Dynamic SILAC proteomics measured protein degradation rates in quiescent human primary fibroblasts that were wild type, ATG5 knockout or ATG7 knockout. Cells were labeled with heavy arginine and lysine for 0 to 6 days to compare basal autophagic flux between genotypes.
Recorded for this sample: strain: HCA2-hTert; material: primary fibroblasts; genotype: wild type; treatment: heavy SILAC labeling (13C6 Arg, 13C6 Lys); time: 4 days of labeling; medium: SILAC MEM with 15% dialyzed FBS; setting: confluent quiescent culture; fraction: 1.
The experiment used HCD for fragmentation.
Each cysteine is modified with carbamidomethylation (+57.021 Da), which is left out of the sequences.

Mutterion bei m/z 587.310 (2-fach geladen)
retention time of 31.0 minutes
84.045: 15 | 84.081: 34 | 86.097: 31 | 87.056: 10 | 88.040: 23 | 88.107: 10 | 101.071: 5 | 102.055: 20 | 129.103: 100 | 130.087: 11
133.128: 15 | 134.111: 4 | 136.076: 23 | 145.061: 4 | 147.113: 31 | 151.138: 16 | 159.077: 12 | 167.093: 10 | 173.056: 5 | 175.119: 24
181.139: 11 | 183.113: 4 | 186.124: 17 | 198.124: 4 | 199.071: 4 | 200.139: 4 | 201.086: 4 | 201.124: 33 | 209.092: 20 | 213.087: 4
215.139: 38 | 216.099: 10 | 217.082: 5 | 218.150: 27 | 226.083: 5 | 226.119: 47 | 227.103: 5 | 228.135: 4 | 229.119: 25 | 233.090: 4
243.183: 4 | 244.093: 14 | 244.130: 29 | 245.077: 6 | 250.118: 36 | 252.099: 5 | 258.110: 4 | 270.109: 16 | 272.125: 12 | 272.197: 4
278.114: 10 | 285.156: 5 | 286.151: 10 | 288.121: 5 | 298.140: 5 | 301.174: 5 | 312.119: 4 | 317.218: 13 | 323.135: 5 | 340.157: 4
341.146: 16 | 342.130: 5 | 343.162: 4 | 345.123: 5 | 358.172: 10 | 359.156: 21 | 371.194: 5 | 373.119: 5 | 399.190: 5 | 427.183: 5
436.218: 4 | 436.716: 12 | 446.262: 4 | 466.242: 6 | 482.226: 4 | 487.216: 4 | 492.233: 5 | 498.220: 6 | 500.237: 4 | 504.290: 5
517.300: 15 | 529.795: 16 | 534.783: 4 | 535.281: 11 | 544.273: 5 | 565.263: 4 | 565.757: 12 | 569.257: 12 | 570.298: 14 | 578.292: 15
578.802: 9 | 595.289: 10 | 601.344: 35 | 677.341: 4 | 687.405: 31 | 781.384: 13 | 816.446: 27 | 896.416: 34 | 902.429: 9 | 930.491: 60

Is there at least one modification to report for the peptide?
Negative.

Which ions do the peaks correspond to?
147.113 y(1) +K
218.150 y(2) +A
317.218 y(3) +V
446.262 y(4) +E
517.300 y(5) +A
687.405 y(7) +VA
816.446 y(8) +E
930.491 y(9) +N
529.795 y(10)++ +K
244.130 b(2) +DK
358.172 b(3) +N
487.216 b(4) +E
129.103 y(1)-H2O
130.087 y(1)-NH3
200.139 y(2)-H2O
201.124 y(2)-NH3
226.119 b(2)-H2O
227.103 b(2)-NH3
341.146 b(3)-NH3
569.257 b(5)-NH3
88.040 a(1)
578.802 prec-NH3++
272.125 int AAE
343.162 int NEV
371.194 int EVAA
84.045 Imm-E-H2O
84.081 Imm-K-NH3
87.056 Imm-N
102.055 Imm-E

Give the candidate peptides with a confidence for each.
DKNEVAAEVAK
Posterior probability: 0.99
Other contenders: none

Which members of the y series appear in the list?
y1, y2, y3, y4, y5, y7, y8, y9 and y10.

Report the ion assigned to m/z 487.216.
m/z 487.216 is labelled b(4), which refers to the first 4 residues (DKNE), charge 1+.